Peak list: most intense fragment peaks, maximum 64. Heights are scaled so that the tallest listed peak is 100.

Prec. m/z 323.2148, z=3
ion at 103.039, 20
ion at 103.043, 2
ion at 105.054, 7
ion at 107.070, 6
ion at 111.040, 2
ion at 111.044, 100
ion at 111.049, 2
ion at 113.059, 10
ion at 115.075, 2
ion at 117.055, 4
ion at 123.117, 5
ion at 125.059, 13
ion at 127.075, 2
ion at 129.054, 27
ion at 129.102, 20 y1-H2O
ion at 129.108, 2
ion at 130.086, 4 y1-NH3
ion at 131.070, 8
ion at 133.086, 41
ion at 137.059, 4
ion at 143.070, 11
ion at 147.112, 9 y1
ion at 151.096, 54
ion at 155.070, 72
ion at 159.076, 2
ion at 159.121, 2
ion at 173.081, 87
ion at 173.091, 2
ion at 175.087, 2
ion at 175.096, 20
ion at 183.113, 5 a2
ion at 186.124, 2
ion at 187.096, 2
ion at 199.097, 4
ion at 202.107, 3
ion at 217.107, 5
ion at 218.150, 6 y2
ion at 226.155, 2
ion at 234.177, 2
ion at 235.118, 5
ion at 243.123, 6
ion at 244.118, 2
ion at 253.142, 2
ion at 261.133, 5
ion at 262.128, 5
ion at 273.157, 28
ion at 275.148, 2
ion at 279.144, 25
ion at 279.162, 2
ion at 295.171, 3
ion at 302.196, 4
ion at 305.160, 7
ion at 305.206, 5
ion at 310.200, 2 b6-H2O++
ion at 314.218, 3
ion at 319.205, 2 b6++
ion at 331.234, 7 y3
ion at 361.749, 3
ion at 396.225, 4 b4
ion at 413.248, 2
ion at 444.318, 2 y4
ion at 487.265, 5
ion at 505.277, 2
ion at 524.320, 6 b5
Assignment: (pyro)-QVKGKILAK
P(correct): 90%
PTMs: cyclisation to pyroglutamate on the N-terminus | Chemical formula: C45H82N12O11 | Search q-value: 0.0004 | From protein: Large ribosomal subunit protein eL21 (RPL21, P46778) | Position in protein: 79-87 | Measured neutral mass: 966.623 Da | Residues whose order the peaks leave open: Q1-G4

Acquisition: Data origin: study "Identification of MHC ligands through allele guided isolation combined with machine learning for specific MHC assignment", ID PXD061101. Sample: Homo sapiens. These peptides were analyzed without prior protease digestion. MS/MS on Q Exactive, fragmentation by HCD.